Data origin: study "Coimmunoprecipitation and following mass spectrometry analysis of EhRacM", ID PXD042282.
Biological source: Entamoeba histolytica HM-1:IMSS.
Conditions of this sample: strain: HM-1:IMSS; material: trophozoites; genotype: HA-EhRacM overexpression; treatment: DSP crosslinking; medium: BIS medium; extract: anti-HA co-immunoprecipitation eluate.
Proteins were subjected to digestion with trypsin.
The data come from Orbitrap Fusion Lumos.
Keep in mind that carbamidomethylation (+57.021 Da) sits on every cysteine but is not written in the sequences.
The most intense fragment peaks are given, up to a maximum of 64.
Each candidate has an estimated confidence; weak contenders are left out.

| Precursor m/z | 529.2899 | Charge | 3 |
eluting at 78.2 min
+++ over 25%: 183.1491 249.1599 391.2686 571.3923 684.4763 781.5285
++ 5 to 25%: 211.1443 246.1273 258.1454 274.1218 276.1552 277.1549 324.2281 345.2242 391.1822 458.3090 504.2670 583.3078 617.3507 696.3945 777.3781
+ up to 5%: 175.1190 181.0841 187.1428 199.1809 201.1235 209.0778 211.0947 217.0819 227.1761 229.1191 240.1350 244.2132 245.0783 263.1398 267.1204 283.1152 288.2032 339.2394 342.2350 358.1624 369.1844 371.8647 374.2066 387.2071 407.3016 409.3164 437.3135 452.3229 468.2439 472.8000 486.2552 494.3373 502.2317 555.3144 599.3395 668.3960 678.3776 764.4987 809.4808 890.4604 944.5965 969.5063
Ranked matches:
* DEKPILLCILDEK [very strong]
PTMs: only the fixed ones
Formula: C70H120N16O23S
Precursor mass error: +2.9 ppm
Matched intensity: 17%
Bond coverage: 8 of 12
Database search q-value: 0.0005
Protein match: Nucleoplasmin-like domain-containing protein (EHI_099720, C4M6H5)
Position in protein: 50-62
Species: Entamoeba histolytica
Matched peaks: 217.08: a2, 245.08: b2, 258.15: y2-18, 276.16: y2, 391.18: y3, 486.26: y4-18, 504.27: y4, 555.31: a5, 583.31: b5, 599.34: y5-18, 617.35: y5, 668.40: a6, 678.38: b6-18, 696.39: b6, 777.38: y6, 809.48: b7, 890.46: y7, 969.51: b8